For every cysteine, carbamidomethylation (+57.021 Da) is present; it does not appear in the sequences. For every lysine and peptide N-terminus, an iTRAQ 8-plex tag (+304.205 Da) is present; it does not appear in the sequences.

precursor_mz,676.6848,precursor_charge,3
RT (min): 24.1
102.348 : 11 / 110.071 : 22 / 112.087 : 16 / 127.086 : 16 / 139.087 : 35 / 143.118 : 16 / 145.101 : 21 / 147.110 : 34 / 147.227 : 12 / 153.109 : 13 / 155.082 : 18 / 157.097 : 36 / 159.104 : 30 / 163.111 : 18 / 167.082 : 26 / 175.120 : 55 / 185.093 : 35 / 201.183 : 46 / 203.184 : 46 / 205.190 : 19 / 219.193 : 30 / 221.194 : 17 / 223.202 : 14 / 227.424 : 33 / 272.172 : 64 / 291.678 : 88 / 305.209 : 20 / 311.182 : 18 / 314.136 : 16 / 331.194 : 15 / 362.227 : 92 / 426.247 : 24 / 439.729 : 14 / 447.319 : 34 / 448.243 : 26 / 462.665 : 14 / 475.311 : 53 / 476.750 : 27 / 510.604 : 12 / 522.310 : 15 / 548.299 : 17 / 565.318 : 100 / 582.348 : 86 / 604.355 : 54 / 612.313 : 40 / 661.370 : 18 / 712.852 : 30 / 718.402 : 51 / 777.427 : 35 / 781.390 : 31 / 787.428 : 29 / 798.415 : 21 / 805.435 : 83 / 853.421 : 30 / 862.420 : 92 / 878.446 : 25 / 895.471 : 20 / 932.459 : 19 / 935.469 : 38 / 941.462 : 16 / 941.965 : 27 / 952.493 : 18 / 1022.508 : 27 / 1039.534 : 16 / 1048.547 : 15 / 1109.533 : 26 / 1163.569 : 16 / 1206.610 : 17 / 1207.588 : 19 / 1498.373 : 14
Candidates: {"GLEGGSPSSGPSEPGRPR": 0.99}
Mods: only the fixed ones
Calculated monoisotopic mass: 2027.0339 Da
Error: -0.6 ppm
Observed mass: 2027.033 Da
Order not fixed by the main ion series: P7-S8, S12-E13, P14-R16
Ions assigned: {"112.087": "imm(R-NH3)", "127.086": "internal GP-CO", "155.082": "internal GP", "157.097": "internal SP-CO", "167.082": "internal SP-H2O", "175.120": "y1", "185.093": "internal SP", "272.172": "y2", "291.678": "y5++", "311.182": "internal PGR", "314.136": "internal PSE", "362.227": "b1", "439.729": "y8-NH3++", "447.319": "a2", "448.243": "y8++", "475.311": "b2", "476.750": "y9++", "565.318": "y5-NH3", "582.348": "y5", "604.355": "b3", "612.313": "y12++", "661.370": "b4", "712.852": "y15++", "718.402": "b5", "781.390": "y7-NH3", "787.428": "b6-H2O", "798.415": "y7", "805.435": "b6", "878.446": "y8-NH3", "895.471": "y8", "935.469": "y9-NH3", "952.493": "y9", "1022.508": "y10-NH3", "1039.534": "y10", "1109.533": "y11-NH3"}

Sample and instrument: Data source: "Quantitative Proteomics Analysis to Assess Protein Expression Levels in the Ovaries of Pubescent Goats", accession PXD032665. The biological source of the sample is Capra hircus. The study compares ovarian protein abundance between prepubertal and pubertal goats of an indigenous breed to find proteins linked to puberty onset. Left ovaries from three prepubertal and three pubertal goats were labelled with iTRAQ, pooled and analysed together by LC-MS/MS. The sample: strain: Anhui white goat; material: ovary; itraq mix: prepubertal and pubertal ovaries. Protease for the digest: trypsin. Analysis was carried out on Q Exactive HF.